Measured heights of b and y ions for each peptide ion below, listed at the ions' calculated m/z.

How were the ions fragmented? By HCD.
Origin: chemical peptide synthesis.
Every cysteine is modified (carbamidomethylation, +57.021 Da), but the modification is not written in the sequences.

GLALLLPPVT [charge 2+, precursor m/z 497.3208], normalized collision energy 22
120.066 = 21% y1;
171.113 = 6% b2;
242.150 = 13% b3;
355.234 = 11% b4;
413.239 = 100% y4;
468.318 = 25% b5;
526.324 = 13% y5;
581.402 = 34% b6;
678.455 = 9% b7;
874.576 = 10% b9

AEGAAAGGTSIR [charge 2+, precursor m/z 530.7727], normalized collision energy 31
175.119 = 15% y1;
201.087 = 47% b2;
258.108 = 57% b3;
329.146 = 32% b4;
375.235 = 3% y3;
400.183 = 17% b5;
471.220 = 8% b6;
476.283 = 4% y4;
495.254 = 4% y11++;
533.304 = 20% y5;
590.326 = 100% y6;
661.363 = 98% y7;
732.400 = 88% y8;
803.437 = 15% y9;
860.458 = 75% y10

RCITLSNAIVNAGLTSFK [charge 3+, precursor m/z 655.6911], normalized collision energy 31
147.113 = 21% y1;
294.181 = 7% y2;
322.681 = 5% b5++;
366.197 = 6% b6++;
381.213 = 13% y3;
423.219 = 13% b7++;
430.223 = 9% b3;
458.737 = 79% b8++;
482.261 = 21% y4;
515.279 = 11% b9++;
531.271 = 15% b4;
564.813 = 5% b10++;
595.345 = 6% y5;
644.355 = 23% b5;
652.366 = 42% y6;
657.353 = 16% b12++;
723.404 = 31% y7;
731.387 = 15% b6;
837.446 = 81% y8;
845.430 = 43% b7;
916.467 = 100% b8;
936.515 = 93% y9;
1029.551 = 34% b9;
1049.599 = 19% y10;
1120.636 = 5% y11;
1128.619 = 5% b10

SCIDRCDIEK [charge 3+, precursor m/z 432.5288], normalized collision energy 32
147.113 = 84% y1;
248.070 = 43% b2;
276.155 = 26% y2;
316.645 = 2% b5++;
389.239 = 20% y3;
410.703 = 22% y6++;
454.173 = 2% b7++;
468.216 = 53% y7++;
504.266 = 3% y4;
524.758 = 100% y8++;
604.774 = 29% y9++;
632.282 = 4% b5;
664.297 = 2% y5;
907.340 = 9% b7;
935.425 = 6% y7;
1020.424 = 2% b8

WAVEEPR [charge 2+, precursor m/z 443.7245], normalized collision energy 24
175.119 = 1% y1;
258.124 = 50% b2;
272.172 = 35% y2;
315.166 = 4% y5++;
357.192 = 6% b3;
401.214 = 15% y3;
486.235 = 1% b4;
530.257 = 40% y4;
615.277 = 1% b5;
629.325 = 100% y5;
700.362 = 64% y6

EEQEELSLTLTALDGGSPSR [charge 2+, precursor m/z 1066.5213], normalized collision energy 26
175.119 = 5% y1;
259.092 = 9% b2;
359.204 = 26% y3;
387.151 = 20% b3;
446.236 = 7% y4;
503.257 = 6% y5;
516.194 = 11% b4;
560.279 = 38% y6;
645.236 = 18% b5;
675.306 = 30% y7;
758.320 = 22% b6;
788.390 = 31% y8;
845.352 = 14% b7;
859.427 = 44% y9;
958.436 = 7% b8;
960.474 = 73% y10;
1059.484 = 11% b9;
1073.559 = 52% y11;
1172.568 = 3% b10;
1174.606 = 100% y12;
1273.616 = 5% b11;
1287.690 = 43% y13;
1374.722 = 83% y14;
1487.806 = 31% y15;
1616.849 = 12% y16;
1745.892 = 7% y17

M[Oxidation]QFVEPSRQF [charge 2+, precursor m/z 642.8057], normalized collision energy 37
166.086 = 2% y1;
276.101 = 35% b2;
294.145 = 2% y2;
317.669 = 2% y5++;
423.170 = 32% b3;
450.246 = 3% y3;
522.238 = 2% b4;
537.278 = 4% y4;
634.331 = 100% y5;
763.373 = 38% y6;
862.442 = 53% y7;
1009.510 = 48% y8;
1137.569 = 5% y9